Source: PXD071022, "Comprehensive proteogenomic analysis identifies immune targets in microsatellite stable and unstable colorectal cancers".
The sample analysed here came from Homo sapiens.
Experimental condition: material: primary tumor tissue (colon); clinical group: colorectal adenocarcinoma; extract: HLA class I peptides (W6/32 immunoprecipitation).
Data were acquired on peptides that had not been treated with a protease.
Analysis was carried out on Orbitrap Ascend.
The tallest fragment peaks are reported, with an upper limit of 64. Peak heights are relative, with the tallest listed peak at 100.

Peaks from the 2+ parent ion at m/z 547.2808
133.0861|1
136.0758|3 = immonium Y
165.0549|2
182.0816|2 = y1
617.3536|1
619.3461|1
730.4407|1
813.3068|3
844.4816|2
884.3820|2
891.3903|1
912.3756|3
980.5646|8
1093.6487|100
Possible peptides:
  LSEQLLNNY (possible)
Observed mass: 1092.547 Da